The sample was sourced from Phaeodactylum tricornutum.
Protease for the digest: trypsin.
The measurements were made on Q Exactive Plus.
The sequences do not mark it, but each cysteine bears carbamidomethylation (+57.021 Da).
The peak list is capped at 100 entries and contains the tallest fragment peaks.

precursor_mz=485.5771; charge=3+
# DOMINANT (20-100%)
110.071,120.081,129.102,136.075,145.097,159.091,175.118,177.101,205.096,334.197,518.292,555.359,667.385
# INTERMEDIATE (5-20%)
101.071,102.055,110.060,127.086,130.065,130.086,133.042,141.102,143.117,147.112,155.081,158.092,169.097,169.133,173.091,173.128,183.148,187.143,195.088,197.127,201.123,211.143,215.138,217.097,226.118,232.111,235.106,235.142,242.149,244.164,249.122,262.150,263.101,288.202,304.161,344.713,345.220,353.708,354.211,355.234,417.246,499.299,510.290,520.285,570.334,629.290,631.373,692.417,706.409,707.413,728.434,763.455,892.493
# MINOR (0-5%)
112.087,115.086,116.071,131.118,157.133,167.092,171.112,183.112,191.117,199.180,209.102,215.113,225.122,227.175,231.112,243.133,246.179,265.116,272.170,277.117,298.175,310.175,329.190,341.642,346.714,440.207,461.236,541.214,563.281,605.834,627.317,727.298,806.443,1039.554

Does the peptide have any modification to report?
Modifications to report: none.

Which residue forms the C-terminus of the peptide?
Arginine, R.

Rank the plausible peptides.
CVGHSWPLTLER
Certainty: 0.99

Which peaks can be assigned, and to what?
102.055: E immonium
110.071: H immonium
112.087: R-NH3 immonium
133.042: a1
158.092: y1-NH3
159.091: W immonium
175.118: y1
232.111: a2
304.161: y2
417.246: y3
518.292: y4
541.214: b5
631.373: y5
727.298: b6
728.434: y6

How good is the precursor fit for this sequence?
We calculate m/z 485.5785, so the error is -2.8 ppm.

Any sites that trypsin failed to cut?
The peptide contains none.

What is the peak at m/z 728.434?
m/z 728.434 represents y6, namely the last 6 residues (PLTLER), charge 1+.